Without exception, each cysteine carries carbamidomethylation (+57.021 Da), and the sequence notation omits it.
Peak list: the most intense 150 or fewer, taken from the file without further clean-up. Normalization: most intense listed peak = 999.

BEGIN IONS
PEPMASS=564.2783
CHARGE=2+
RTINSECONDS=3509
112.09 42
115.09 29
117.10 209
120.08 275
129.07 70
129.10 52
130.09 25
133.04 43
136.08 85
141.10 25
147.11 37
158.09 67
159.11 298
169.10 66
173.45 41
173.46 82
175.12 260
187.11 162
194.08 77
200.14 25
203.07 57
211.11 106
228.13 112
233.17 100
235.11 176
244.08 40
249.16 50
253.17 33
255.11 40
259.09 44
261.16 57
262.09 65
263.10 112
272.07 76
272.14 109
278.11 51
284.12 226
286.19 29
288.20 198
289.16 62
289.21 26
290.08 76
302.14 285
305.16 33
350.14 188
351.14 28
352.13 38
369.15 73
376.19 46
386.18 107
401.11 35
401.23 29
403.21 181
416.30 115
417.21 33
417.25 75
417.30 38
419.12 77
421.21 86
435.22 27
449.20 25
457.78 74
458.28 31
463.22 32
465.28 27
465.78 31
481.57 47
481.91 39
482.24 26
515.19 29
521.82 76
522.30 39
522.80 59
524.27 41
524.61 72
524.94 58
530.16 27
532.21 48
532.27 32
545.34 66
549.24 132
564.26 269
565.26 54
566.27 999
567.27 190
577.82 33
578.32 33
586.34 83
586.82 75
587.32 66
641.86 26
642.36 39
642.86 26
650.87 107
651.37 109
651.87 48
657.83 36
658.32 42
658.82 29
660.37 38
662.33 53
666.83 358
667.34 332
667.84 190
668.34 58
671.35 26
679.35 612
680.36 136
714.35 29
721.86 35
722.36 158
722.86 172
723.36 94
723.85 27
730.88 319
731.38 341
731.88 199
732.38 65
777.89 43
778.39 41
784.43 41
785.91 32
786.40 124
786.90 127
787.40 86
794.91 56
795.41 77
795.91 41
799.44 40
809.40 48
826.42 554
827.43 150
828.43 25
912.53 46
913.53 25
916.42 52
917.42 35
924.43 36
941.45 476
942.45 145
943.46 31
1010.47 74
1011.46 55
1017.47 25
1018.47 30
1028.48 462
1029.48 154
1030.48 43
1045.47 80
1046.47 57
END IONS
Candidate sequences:
1) VSDFIYNNR: high
Mods: none; Theoretical neutral mass: 1126.5407 Da; Error: +1.2 ppm; Bond coverage: 8 of 8; From protein: GDYXXLXY protein (HMPREF0397_1251, D5RDG6); Protein positions: 66-74; Organism: Fusobacterium nucleatum; Neutral mass: 1126.542 Da; Residues the ladder does not order: none
Marked peaks: 112.09 immonium R-NH3 | 120.08 immonium F | 136.08 immonium Y | 158.09 y1-NH3 | 159.11 a2 | 169.10 b2-H2O | 175.12 y1 | 187.11 b2 | 203.07 SD internal | 233.17 FI-CO internal | 235.11 DF-CO internal | 261.16 FI internal | 263.10 DF internal | 272.14 y2-NH3 | 278.11 YN internal | 284.12 b3-H2O | 289.16 y2 | 302.14 b3 | 350.14 SDF internal | 351.14 SDF internal isotope | 376.19 DFI internal | 386.18 y3-NH3 | 403.21 y3 | 421.21 a4 | 449.20 b4 | 463.22 SDFI internal | 549.24 y4-NH3 | 566.27 y4 | 567.27 y4 isotope | 662.33 y5-NH3 | 679.35 y5 | 680.36 y5 isotope | 809.40 y6-NH3 | 826.42 y6 | 827.43 y6 isotope | 828.43 y6 2nd isotope | 924.43 y7-NH3 | 941.45 y7 | 942.45 y7 isotope | 943.46 y7 2nd isotope | 1010.47 y8-H2O | 1028.48 y8 | 1029.48 y8 isotope | 1030.48 y8 2nd isotope

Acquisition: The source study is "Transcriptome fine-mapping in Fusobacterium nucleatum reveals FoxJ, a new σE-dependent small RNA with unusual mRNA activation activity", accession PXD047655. The specimen is from Fusobacterium nucleatum subsp. nucleatum ATCC 23726. Protein digestion was performed with trypsin. These are HCD spectra acquired on Orbitrap Fusion.